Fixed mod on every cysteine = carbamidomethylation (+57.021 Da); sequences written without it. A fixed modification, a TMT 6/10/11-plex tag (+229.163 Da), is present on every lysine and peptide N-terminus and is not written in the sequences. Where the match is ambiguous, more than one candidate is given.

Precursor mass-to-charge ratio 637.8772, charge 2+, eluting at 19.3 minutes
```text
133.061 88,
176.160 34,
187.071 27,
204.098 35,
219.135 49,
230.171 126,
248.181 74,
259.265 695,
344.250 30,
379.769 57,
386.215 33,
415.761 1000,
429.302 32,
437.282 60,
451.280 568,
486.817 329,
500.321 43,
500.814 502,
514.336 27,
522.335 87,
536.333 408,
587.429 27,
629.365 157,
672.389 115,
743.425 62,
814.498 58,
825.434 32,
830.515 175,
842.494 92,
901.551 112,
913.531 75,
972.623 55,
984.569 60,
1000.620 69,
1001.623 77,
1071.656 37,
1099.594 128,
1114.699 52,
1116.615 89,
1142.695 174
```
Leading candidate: KQDAVAAN
Confidence: very strong
PTMs: only the fixed ones
Elemental formula: C49[13C]8H97N13[15N]2O17
Calculated monoisotopic mass: 1273.7396 Da
Error: +0.2 ppm
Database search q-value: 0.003
Species: Bacillus subtilis
Precursor neutral mass: 1273.740 Da
Ions assigned:
133.061,y1
204.098,y2
587.429,b1
830.515,b3
901.551,b4
451.280,b4 2+
1000.620,b5
500.814,b5 2+
1071.656,b6
536.333,b6 2+
1142.695,b7
187.071,y2-NH3
972.623,a5
1114.699,a7
629.365,p-NH3 2+
230.171,tag ion
1001.623,b5 M+1

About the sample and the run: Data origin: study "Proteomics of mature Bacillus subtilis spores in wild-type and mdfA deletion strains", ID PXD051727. In terms of species, the sample is from Bacillus subtilis PY79. Sample conditions: strain: PY79; material: mature spores; extract: high pH reversed-phase peptide fraction; fraction: 3. Digestion of the proteins employed trypsin. The experiment used Orbitrap Fusion as its mass spectrometer.